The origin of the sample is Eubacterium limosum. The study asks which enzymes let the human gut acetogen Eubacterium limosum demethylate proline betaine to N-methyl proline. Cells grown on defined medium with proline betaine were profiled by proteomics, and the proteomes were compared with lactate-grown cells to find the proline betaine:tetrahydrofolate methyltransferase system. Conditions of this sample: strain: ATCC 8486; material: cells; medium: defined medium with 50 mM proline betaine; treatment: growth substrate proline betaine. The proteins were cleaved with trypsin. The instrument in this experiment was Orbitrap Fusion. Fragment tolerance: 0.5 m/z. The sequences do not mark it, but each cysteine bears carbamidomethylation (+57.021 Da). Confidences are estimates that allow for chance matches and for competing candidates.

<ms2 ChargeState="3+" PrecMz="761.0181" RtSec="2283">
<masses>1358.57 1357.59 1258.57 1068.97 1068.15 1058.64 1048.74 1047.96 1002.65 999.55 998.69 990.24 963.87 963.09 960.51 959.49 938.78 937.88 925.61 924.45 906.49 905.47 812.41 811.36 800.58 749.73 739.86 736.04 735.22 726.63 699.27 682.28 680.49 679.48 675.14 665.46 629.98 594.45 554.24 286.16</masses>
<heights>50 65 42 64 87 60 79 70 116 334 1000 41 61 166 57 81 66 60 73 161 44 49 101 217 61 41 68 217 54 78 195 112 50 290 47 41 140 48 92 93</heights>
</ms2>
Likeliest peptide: DAVADCDLVVEAVLEQM[Oxidation]EMK 80% or DAVADCDLVVEAVLEQMEM[Oxidation]K 20%
The peaks do not settle the modification site.
Protein: 3-hydroxybutyryl-CoA dehydrogenase (B2M23_01185, A0AAC9QR95)
Marked peaks (first sequence): 554.24: y4 | 682.28: y5 | 811.36: y6 | 924.45: y7 | 905.47: y15^2 | 963.09: y16^2 | 998.69: y17^2 | 1047.96: y18^2 | 286.16: b3 | 959.49: b9 | 1058.64: b10 | 594.45: b11^2 | 1258.57: b12 | 629.98: b12^2 | 1357.59: b13 | 679.48: b13^2 | 736.04: b14^2 | 800.58: b15^2 | 937.88: b17^2 | 1002.65: b18^2 | 1068.15: b19^2 | 812.41: y6 M+1 | 925.61: y7 M+1 | 960.51: b9 M+1 | 1358.57: b13 M+1